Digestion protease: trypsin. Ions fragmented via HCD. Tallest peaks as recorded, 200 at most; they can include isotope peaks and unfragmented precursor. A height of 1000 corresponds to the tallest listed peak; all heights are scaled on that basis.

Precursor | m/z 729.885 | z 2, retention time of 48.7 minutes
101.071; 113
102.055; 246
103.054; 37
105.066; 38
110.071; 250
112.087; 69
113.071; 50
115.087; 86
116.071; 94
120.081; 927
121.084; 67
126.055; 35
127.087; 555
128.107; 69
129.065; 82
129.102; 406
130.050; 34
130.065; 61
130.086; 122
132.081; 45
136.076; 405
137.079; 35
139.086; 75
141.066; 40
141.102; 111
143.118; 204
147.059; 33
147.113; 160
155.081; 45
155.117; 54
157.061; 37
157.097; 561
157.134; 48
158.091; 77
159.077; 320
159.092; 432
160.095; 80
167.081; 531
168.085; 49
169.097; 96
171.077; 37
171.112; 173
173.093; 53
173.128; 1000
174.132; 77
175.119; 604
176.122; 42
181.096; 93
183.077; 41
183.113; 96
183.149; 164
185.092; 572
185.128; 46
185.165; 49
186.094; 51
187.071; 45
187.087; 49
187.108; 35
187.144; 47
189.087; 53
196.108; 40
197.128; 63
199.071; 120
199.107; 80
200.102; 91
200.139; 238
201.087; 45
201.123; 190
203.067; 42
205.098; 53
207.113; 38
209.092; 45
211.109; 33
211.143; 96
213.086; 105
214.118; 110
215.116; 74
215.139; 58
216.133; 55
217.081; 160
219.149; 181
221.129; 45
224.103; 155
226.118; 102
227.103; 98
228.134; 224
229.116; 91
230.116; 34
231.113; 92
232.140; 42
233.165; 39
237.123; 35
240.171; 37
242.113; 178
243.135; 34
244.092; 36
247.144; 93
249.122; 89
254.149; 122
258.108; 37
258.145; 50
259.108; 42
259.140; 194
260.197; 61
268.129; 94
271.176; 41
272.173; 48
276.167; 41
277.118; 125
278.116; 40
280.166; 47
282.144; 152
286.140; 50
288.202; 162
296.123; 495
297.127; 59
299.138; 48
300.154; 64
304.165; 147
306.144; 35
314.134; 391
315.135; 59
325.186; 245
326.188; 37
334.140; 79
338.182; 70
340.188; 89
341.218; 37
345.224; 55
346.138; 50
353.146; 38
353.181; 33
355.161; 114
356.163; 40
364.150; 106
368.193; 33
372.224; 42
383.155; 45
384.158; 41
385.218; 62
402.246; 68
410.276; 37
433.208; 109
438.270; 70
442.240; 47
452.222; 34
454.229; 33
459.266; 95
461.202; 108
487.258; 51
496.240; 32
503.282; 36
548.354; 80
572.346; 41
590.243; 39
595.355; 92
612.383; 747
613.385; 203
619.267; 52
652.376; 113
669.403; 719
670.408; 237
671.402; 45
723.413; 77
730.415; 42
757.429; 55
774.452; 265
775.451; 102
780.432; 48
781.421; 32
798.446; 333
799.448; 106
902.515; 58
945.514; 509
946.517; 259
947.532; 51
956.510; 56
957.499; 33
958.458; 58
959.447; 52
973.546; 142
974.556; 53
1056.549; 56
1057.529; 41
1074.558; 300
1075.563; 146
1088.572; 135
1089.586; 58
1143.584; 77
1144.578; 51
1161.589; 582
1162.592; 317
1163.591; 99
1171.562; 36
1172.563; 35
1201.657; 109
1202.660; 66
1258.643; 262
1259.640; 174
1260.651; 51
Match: SLPSEFE(cam)PINLR (confidence 0.70)
Explained peaks: y1 = 175.119, y2 = 288.202, y3 = 402.246, y5 = 612.383, y6 = 798.446, y7 = 945.514, y8 = 1074.558, y9 = 1161.589, y10 = 1258.643, b2 = 201.123, b9 = 1057.529, b10 = 1171.562, y1-17 = 158.091, y2-17 = 271.176, y3-17 = 385.218, y5-17 = 595.355, y6-18 = 780.432, y6-17 = 781.421, y8-18 = 1056.549, y9-18 = 1143.584, b2-18 = 183.113, b3-18 = 280.166, b5-18 = 496.240, a2 = 173.128, internal PSE-18 = 296.123, internal PSE = 314.134, internal PIN = 325.186, internal INL = 341.218, internal SEF-18 = 346.138, internal SEF = 364.150, internal PINL = 438.270, internal PSEF = 461.202, imm. E = 102.055, imm. R-17 = 112.087, imm. F = 120.081, imm. F iso1 = 121.084, a2 iso1 = 174.132, y1 iso1 = 176.122, internal PSE-18 iso1 = 297.127, internal PSE iso1 = 315.135, internal PIN iso1 = 326.188, y5 iso1 = 613.385, y6 iso1 = 799.448, y7 iso1 = 946.517, y8 iso1 = 1075.563, y9-18 iso1 = 1144.578, y9 iso1 = 1162.592, y9 iso2 = 1163.591, b10 iso1 = 1172.563, y10 iso1 = 1259.640, y10 iso2 = 1260.651